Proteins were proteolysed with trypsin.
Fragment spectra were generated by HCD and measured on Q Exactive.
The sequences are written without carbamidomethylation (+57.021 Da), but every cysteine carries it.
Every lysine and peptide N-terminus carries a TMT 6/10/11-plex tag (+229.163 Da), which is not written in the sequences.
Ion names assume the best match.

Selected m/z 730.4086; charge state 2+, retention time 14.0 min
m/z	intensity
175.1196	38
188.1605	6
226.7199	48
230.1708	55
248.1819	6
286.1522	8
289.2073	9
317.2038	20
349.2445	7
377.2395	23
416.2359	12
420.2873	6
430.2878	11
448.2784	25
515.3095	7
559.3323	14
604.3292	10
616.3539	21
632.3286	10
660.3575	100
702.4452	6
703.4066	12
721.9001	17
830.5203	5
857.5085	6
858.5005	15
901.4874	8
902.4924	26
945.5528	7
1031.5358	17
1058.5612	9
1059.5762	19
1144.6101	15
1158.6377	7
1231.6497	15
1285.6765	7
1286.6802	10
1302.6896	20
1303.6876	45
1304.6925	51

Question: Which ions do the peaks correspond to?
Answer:
175.12  y1 +R
901.49  y8
317.20  b1 +S
430.29  b2 +L
559.33  b3 +E
616.35  b4 +G
857.51  b6 +LQ
1058.56  b8 +SN
286.15  y2-NH3
289.21  a1
721.90  p-NH3++
230.17  whole tag

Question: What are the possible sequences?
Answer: SLEGLQSNVQR - 0.90

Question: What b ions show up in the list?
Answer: b1, b2, b3, b4, b6 and b8.